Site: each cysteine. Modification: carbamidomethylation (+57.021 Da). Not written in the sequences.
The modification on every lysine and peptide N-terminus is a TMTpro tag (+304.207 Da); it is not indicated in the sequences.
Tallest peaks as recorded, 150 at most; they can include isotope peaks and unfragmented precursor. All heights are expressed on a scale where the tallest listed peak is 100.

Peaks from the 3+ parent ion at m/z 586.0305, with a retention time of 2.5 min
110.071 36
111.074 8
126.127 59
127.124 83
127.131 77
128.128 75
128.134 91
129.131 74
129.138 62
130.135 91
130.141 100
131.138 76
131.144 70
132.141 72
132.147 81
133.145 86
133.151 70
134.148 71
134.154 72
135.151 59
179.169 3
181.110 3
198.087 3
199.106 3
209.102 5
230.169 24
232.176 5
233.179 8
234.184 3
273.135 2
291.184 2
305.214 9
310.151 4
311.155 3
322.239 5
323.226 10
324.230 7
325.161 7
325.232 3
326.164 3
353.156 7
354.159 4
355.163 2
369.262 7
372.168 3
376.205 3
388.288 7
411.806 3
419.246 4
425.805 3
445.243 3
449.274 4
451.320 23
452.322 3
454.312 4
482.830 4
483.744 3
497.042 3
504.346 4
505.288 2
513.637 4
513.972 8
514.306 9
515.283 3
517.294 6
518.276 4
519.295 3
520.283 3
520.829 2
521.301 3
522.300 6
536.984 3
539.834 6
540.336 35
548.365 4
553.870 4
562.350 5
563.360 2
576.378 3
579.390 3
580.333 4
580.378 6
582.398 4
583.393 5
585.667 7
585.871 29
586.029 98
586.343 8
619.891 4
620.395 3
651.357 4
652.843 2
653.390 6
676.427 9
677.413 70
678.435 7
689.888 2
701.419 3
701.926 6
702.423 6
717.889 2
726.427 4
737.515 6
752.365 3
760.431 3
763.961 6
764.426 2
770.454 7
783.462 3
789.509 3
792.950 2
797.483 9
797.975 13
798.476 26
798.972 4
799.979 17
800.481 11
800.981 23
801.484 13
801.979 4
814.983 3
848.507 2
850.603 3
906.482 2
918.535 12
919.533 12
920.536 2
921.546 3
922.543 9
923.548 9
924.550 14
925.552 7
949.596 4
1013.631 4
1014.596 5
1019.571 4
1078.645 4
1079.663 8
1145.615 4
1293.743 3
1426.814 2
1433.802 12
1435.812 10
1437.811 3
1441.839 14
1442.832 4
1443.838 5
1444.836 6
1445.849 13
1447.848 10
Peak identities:
- 451.320: y1 +K
- 677.413: y3 +PE
- 906.482: y6 +GGD
- 1019.571: y7 +L
- 737.515: b1 +K
- 369.262: b1++
- 850.603: b2 +L
- 425.805: b2++
- 454.312: b3++ +G
- 482.830: b4++ +G
- 1079.663: b5 +D
- 540.336: b5++
- 653.390: b7++ +PE
- 562.350: y2-H2O
- 586.029: prec+++
- 305.214: cleaved tag
- 126.127: reporter ion
- 127.124: reporter ion
- 127.131: reporter ion
- 128.128: reporter ion
- 128.134: reporter ion
- 129.131: reporter ion
- 129.138: reporter ion
- 130.135: reporter ion
- 130.141: reporter ion
- 131.138: reporter ion
- 131.144: reporter ion
- 132.141: reporter ion
- 132.147: reporter ion
- 133.145: reporter ion
- 133.151: reporter ion
- 134.148: reporter ion
- 134.154: reporter ion
- 135.151: reporter ion
- 452.322: y1 isotope
Likeliest peptide: KLGGDPEK (prob. 0.95)
Elemental formula: C60[13C]21H137N13[15N]6O22
Share of listed intensity explained: 70%
Bond coverage: 6 of 7
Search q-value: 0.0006
Source protein: Cytoplasmic aconitate hydratase (ACO1, P21399)
Residues: 106-113
Protein's organism: Homo sapiens
Neutral mass: 1755.070 Da

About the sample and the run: The sample analysed here came from Homo sapiens. Experimental condition: run type: fraction series; material: spinal cord tissue; extract: high-pH reversed-phase peptide fraction; fraction: 05. The protease used was trypsin. Measured on Orbitrap Astral (HCD).